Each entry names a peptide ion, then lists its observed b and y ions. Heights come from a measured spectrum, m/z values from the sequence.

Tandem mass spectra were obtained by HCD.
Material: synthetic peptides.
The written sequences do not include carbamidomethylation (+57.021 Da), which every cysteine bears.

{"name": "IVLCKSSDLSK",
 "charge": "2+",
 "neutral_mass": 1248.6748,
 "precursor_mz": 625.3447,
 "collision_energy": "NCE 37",
 "mz_values": [147.1128,213.1598,234.1448,326.2438,347.2289,382.7111,462.2558,462.7264,486.2745,519.2684,549.2878,552.2919,568.8026,614.3694,636.3199,701.4014,764.4149,788.4335,903.4604,924.4455,1037.5295,1136.5980],
 "intensity_values": [29,100,49,8,25,1,9,35,3,30,18,2,14,2,67,3,51,1,10,53,60,7],
 "annotation": ["y1+","b2+","y2+","b3+","y3+","y7++","y4+","y8++","b4+","y9++","y5+","b10++","y10++","b5+","y6+","b6+","y7+","b7+","b8+","y8+","y9+","y10+"]}

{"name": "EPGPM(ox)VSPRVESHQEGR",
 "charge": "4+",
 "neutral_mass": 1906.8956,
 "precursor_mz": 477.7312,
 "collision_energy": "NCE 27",
 "mz_values": [175.1190,181.0951,232.1404,245.1244,313.6539,357.1699,361.1830,398.8707,427.8813,460.9041,471.2254,489.2416,509.9159,542.2668,561.2740,593.6249,597.8024,641.3184,641.8085,690.8525,713.3325,764.3702],
 "intensity_values": [1,21,4,2,1,7,5,11,58,54,4,13,29,27,100,7,14,21,13,24,1,11],
 "annotation": ["y1+","y3++","y2+","y4++","y5++","y6++","y3+","y10+++","y11+++","y12+++","y8++","y4+","y13+++","y14+++","y15+++","y16+++","y10++","y11++","b12++","y12++","y6+","y13++"]}

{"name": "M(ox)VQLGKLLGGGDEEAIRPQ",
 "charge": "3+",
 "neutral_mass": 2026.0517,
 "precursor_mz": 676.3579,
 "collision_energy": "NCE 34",
 "mz_values": [147.0764,244.1292,247.1111,257.1608,337.1887,375.1697,393.7307,400.2303,488.2537,513.3143,545.2752,584.3515,593.3184,673.3702,713.3940,741.8992,770.4099,786.4542,826.9520,842.4366,890.9813,892.4722,899.5383,940.5154,940.9986,957.4636,1014.4850,1071.5065,1128.5280,1185.6296,1241.6121,1354.6962,1539.8125],
 "intensity_values": [25,65,37,2,2,53,3,47,13,44,6,77,2,6,57,5,20,18,15,40,11,2,6,8,2,12,15,25,100,3,42,20,4],
 "annotation": ["y1+","y2+","b2+","y4++","b6++","b3+","b7++","y3+","b4+","y4+","b5+","y5+","b12++","b6+","y6+","y14++","y15++","b7+","y16++","y7+","y17++","b17++","b8+","y18++","b18++","y8+","y9+","y10+","y11+","b12+","y12+","y13+","y15+"]}

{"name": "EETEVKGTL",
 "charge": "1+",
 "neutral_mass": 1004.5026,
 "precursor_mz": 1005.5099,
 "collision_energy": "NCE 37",
 "mz_values": [259.0925,360.1401,418.2660,489.1827],
 "intensity_values": [100,60,63,43],
 "annotation": ["b2+","b3+","y4+","b4+"]}

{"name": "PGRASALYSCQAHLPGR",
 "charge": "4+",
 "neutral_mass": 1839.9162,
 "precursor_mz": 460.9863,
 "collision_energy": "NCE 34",
 "mz_values": [155.0815,165.1002,175.1190,191.6135,232.1404,235.1295,270.6481,290.1717,311.1826,325.6903,327.1901,329.1932,382.2197,389.7196,408.7218,442.2773,469.2518,469.7349,487.2419,513.2509,532.2531,540.2889,579.3362,581.9618,594.7826,596.2824,650.3733,653.3729,778.4318,816.4363,903.4683,938.4625,1025.4945],
 "intensity_values": [5,1,17,1,5,5,12,11,6,3,7,100,1,4,2,40,8,20,1,62,2,81,39,12,33,3,28,52,12,4,2,4,4],
 "annotation": ["b2+","y3++","y1+","b4++","y2+","b5++","b6++","y5++","b3+","y6++","b7++","y3+","b4+","y7++","b8++","y4+","b5+","y8++","y13+++","y9++","b10++","b6+","y5+","y16+++","y10++","b11++","y6+","b7+","y7+","b8+","b9+","y8+","y9+"]}

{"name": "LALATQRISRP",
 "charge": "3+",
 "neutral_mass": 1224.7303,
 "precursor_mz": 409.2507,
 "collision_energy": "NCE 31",
 "mz_values": [116.0706,185.1284,429.2512,464.7698,472.2878,521.3118,556.8304],
 "intensity_values": [4,20,8,39,3,100,90],
 "annotation": ["y1+","b2+","y7++","y8++","y4+","y9++","y10++"]}

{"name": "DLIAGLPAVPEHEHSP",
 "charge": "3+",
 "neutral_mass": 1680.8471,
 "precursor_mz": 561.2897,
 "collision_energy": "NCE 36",
 "mz_values": [116.0706,203.1026,229.1183,340.1616,342.2024,368.1565,413.2395,416.6828,466.2170,469.2041,470.2609,501.7356,550.2620,583.3450,606.2631,680.3978,735.3057,832.3584,931.4268,1002.4639,1099.5167],
 "intensity_values": [36,26,100,13,26,7,5,9,10,5,7,7,36,5,12,6,34,100,13,14,30],
 "annotation": ["y1+","y2+","b2+","y3+","b3+","y6++","b4+","y7++","y8++","y4+","b5+","y9++","y10++","b6+","y5+","b7+","y6+","y7+","y8+","y9+","y10+"]}

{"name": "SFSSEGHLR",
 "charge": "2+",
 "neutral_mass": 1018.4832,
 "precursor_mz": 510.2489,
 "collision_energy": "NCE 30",
 "mz_values": [175.1190,235.1077,241.6453,288.2030,306.1666,322.1397,349.6826,393.1987,425.2619,466.7329,482.2834,611.3260,698.3580,732.2947,785.3900,845.3788,932.4584],
 "intensity_values": [6,26,1,5,1,5,5,23,4,8,21,13,28,1,100,1,1],
 "annotation": ["y1+","b2+","y4++","y2+","y5++","b3+","y6++","y7++","y3+","y8++","y4+","y5+","y6+","b7+","y7+","b8+","y8+"]}

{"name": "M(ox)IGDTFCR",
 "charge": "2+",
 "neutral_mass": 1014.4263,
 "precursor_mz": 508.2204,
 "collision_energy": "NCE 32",
 "mz_values": [175.1190,261.1267,318.1482,335.1496,433.1751,482.2180,583.2657,698.2927,755.3141,868.3982],
 "intensity_values": [7,10,1,5,1,12,30,11,100,11],
 "annotation": ["y1+","b2+","b3+","y2+","b4+","y3+","y4+","y5+","y6+","y7+"]}